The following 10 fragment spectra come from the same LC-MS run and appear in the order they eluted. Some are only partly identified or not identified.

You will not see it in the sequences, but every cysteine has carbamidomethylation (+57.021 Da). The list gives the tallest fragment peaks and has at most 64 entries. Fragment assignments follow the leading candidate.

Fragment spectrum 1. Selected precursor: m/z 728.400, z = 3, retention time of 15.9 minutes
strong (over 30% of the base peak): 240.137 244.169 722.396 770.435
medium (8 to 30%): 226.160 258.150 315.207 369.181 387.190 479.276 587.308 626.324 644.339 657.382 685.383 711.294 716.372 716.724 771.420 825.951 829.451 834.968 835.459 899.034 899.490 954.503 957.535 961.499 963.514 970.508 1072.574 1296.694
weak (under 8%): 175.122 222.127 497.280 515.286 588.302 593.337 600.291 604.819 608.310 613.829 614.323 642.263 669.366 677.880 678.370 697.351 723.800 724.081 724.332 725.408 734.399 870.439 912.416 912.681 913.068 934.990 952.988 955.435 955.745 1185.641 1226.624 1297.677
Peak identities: y1+ +R = 175.12, y9++ = 604.82, y13++ = 825.95, y14++ +F = 899.49, y15++ +Q = 963.51, y16+++ +K = 685.38, b2+ +EK = 258.15, b9+ = 1072.57, b10+ +L = 1185.64, b10++ = 593.34, y5-NH3+ = 724.33, y15-H2O++ = 954.50, b2-H2O+ = 240.14, b3-NH3+ = 369.18, p-H2O+++ = 722.40
Candidates, best first:
1. EKQFSQARPLTRY(+79.97)LPIR	leaning, 70%
2. another sequence or form	doubtful, 30%
Measured neutral mass: 2182.178 Da

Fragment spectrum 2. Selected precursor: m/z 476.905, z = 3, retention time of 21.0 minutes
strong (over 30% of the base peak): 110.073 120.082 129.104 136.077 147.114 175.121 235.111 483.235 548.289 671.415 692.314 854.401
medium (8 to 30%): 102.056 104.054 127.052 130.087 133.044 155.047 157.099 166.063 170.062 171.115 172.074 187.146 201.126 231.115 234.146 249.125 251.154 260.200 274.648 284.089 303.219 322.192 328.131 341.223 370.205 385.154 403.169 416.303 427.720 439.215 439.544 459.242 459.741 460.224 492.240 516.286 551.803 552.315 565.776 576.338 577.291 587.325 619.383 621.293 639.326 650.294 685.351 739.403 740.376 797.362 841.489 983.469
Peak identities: y1+ +R = 175.12, y2+ +F = 322.19, y4+ +PE = 548.29, y4++ = 274.65, y5+ +H = 685.35, b2+ +IH = 251.15, E immonium = 102.06, M immonium = 104.05, H immonium = 110.07, F immonium = 120.08
Candidates, best first:
1. IHNFMTHPEFR	tentative, 50%
2. another sequence or form	tentative, 50%
Measured neutral mass: 1427.693 Da

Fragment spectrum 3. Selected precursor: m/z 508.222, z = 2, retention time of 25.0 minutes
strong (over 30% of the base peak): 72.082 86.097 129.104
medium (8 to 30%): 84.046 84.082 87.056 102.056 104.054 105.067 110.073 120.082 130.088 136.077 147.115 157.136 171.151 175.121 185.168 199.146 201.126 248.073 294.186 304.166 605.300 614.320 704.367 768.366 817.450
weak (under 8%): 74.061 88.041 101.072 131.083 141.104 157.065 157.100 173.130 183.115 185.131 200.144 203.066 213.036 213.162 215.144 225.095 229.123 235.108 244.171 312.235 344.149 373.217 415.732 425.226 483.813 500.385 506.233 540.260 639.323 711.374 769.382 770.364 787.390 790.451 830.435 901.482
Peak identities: y1+ +K = 147.12, y2+ +F = 294.19, y3+ +M = 425.23, y4+ +D = 540.26, y5+ +V = 639.32, y6+ +E = 768.37, b2+ +SC = 248.07, y1-H2O+ = 129.10, y1-NH3+ = 130.09, V immonium = 72.08, E-H2O immonium = 84.05, K-NH3 immonium = 84.08, D immonium = 88.04, E immonium = 102.06, M immonium = 104.05, F immonium = 120.08
Candidates, best first:
1. SCEVDMFK	leaning, 80%
2. another sequence or form	doubtful, 20%
Measured neutral mass: 1014.429 Da

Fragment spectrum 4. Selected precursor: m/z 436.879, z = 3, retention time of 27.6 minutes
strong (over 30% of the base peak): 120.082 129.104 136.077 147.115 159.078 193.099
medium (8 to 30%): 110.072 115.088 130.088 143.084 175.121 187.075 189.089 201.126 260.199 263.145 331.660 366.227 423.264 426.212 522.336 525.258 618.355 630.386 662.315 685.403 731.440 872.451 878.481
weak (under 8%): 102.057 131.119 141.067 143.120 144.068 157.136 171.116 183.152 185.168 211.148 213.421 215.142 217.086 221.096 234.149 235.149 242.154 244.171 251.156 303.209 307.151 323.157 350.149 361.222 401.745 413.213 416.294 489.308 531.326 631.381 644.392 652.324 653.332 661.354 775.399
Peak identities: y1+ +K = 147.12, y2+ +C = 307.15, y4+ +FA = 525.26, y5+ +H = 662.32, y5++ = 331.66, y6+ +L = 775.40, y7+ +P = 872.45, b2+ +GY = 221.10, y1-H2O+ = 129.10, y1-NH3+ = 130.09, a2+ = 193.10, H immonium = 110.07, F immonium = 120.08, Y immonium = 136.08
Candidates, best first:
1. GYDTPLHFACK	confident, 99%
Elemental formula: C59H85N15O17S
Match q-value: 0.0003
Measured neutral mass: 1307.615 Da

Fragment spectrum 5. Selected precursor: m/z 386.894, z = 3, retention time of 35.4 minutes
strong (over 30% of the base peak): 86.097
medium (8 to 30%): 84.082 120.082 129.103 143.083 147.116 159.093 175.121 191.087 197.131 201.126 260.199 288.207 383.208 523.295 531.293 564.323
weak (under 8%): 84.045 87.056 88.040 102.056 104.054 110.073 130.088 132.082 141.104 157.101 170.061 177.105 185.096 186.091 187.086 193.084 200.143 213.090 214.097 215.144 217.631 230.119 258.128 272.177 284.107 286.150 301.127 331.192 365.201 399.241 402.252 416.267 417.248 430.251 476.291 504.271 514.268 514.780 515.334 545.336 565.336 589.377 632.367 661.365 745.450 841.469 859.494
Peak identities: y1+ +K = 147.12, y2+ +L = 260.20, y4+ +DE = 504.27, y5+ +K = 632.37, y6+ +I = 745.45, y7+ +N = 859.49, y7++ = 430.25, y8++ +W = 523.30, y1-H2O+ = 129.10, y1-NH3+ = 130.09, y8-NH3++ = 514.78, a2+ = 272.18, E-H2O immonium = 84.05, K-NH3 immonium = 84.08, L/I immonium = 86.10, N immonium = 87.06, D immonium = 88.04, E immonium = 102.06, W immonium = 159.09
Candidates, best first:
1. IWNIKDELK	confident, 98%
Elemental formula: C54H87N13O15
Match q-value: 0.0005
Measured neutral mass: 1157.660 Da

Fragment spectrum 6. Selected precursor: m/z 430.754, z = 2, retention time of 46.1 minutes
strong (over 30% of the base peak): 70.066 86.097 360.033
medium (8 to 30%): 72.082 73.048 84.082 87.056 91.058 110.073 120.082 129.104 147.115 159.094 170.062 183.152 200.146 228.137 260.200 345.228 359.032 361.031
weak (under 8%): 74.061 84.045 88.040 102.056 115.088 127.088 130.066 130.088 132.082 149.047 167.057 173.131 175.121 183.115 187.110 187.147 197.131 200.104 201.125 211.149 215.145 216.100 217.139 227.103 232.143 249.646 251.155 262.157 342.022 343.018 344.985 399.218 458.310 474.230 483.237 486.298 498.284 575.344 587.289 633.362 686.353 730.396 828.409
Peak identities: y1+ +K = 147.12, y2+ +I = 260.20, y4+ +PE = 486.30, y5+ +F = 633.36, b2+ +LN = 228.14, y1-H2O+ = 129.10, y1-NH3+ = 130.09, P immonium = 70.07, E-H2O immonium = 84.05, K-NH3 immonium = 84.08, L/I immonium = 86.10, N immonium = 87.06, E immonium = 102.06, F immonium = 120.08
Candidates, best first:
1. LNFPEIK	tentative, 55%
2. another sequence or form	tentative, 45%
Measured neutral mass: 859.493 Da

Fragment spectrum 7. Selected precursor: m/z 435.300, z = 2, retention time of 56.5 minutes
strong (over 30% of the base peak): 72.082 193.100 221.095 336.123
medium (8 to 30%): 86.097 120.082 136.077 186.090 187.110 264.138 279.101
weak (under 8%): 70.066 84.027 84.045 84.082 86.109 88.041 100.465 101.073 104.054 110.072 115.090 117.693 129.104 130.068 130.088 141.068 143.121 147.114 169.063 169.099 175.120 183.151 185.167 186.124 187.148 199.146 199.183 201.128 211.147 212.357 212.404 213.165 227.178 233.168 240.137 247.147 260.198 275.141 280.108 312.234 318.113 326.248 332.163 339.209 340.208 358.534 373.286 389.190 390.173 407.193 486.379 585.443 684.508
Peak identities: y1+ +K = 147.11, y2+ +L = 260.20, y3+ +L = 373.29, y4+ +L = 486.38, y5+ +V = 585.44, y6+ +V = 684.51, b2+ +AN = 186.09, y1-H2O+ = 129.10, y1-NH3+ = 130.09, b2-NH3+ = 169.06, V immonium = 72.08, K-NH3 immonium = 84.08, L/I immonium = 86.10
Candidates, best first:
1. ANVVLLLK	leaning, 75%
2. another sequence or form	doubtful, 25%
Measured neutral mass: 868.585 Da

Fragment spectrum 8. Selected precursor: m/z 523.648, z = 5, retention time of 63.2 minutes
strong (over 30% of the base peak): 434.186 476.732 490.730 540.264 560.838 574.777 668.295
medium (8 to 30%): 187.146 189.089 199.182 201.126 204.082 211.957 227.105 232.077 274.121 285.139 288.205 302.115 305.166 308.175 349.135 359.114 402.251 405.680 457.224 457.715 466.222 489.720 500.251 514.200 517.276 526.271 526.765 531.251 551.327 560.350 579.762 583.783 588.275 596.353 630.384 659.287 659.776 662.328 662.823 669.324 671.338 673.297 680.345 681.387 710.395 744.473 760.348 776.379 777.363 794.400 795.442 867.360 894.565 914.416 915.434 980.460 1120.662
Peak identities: y2+ +LR = 288.21, y3+ +N = 402.25, y4+ +D = 517.28, y5+ +Y = 680.35, y6+ +N(-17.03) = 777.36, y7+ +H = 914.42, y7++ = 457.72, y8++ +F = 531.25, y9++ +N = 588.28, y10++ +C = 668.30, b3+ +GIH = 308.18, b7+ = 867.36, b7++ = 434.19, b8+ +L = 980.46, b8++ = 490.73, b9++ +V = 540.26, b10++ +S = 583.78, y4-NH3+ = 500.25, y5-H2O+ = 662.33, y6-NH3+ = 760.35, y9-NH3++ = 579.76, y10-H2O++ = 659.29, y10-NH3++ = 659.78, b10-H2O++ = 574.78, internal SL = 201.13, internal HF = 285.14
Candidates, best first:
1. GIHFCHDLVSLCNFHN(-17.03)YDNLR	leaning, 70%
2. another sequence or form	doubtful, 30%
Measured neutral mass: 2613.204 Da

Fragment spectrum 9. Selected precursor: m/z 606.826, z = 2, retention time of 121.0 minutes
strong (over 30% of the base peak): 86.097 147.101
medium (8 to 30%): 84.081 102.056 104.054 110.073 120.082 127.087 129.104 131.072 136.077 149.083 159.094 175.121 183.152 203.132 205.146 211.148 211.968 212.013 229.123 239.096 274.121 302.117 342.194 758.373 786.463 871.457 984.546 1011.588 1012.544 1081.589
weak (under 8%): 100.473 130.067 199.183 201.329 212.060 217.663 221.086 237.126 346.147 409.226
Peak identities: y1+ +R = 175.12, y3+ +FS = 409.23, y5+ +YW = 758.37, y6+ +I = 871.46, y7+ +L = 984.55, y8+ +P = 1081.59, b3+ +MPL = 342.19, internal PL-CO = 183.15, internal PL = 211.15, L/I immonium = 86.10, M immonium = 104.05, F immonium = 120.08, Y immonium = 136.08, W immonium = 159.09
Candidates, best first:
1. MPLIYWFSR	fairly confident, 90%
Elemental formula: C60H85N13O12S
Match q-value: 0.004
Measured neutral mass: 1211.637 Da

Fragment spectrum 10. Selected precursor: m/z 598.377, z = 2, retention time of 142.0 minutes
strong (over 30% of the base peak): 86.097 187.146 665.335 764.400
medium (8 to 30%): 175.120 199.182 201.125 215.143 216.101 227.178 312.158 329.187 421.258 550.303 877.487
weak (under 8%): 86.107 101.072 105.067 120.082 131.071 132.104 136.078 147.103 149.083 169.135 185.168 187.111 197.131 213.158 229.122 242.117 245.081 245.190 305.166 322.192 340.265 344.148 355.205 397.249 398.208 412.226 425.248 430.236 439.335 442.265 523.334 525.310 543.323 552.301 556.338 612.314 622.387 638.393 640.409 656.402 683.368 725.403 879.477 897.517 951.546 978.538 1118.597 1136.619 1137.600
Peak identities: y1+ +L = 132.10, y2+ +I = 245.19, y5+ +PVD = 556.34, b2+ +LL = 227.18, b3+ +I = 340.27, b4+ +V = 439.34, b6+ +SN = 640.41, b9+ +PVD = 951.55, b6-H2O+ = 622.39, a2+ = 199.18, internal PVD = 312.16, internal VSNP = 398.21, internal PVDI = 425.25, L/I immonium = 86.10
Candidates, best first:
1. LLIVSNPVDIL	tentative, 50%
2. LIIVSNPVDIL	doubtful, 20%
3. another sequence or form	doubtful, 30%
Leucine and isoleucine cannot be told apart here.
Measured neutral mass: 1194.739 Da

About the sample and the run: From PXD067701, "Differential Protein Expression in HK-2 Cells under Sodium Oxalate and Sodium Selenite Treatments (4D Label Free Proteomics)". The material is from Homo sapiens. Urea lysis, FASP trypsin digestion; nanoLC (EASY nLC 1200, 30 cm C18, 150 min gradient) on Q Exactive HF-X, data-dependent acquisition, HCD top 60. The sample: strain: HK-2; material: cells. Enzymatic digestion was performed using trypsin. Fragmentation by HCD.